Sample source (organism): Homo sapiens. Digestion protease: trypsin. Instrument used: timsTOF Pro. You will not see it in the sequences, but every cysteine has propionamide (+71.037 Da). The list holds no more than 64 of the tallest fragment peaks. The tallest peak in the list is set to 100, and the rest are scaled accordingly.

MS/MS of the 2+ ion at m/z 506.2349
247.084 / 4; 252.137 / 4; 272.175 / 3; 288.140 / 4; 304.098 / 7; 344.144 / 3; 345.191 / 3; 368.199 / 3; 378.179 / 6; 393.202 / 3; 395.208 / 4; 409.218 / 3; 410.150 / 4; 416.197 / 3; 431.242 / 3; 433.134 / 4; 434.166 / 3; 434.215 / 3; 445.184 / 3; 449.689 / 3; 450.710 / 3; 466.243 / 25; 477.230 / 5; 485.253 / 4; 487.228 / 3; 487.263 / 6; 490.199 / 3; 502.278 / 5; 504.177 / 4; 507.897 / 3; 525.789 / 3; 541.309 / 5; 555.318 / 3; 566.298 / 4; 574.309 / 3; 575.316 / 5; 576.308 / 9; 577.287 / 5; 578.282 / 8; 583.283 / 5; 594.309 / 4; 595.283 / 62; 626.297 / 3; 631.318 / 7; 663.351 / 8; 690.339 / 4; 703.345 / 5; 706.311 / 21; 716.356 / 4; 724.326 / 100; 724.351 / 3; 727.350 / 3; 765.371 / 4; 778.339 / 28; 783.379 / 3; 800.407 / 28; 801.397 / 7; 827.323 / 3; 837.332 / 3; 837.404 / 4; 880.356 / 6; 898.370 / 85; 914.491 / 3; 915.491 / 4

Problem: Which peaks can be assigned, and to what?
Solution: 395.208: y3 +YGR, 466.243: y4 +A, 595.283: y5 +E, 724.326: y6 +E, 898.370: y7 +C, 449.689: y7 2+, 288.140: b2 +IC, 837.332: b7, 378.179: y3-NH3, 706.311: y6-H2O, 880.356: y7-H2O, 304.098: int(CE), 504.177: int(CEEA)

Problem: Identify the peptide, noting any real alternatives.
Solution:
1. ICEEAYGR: 0.99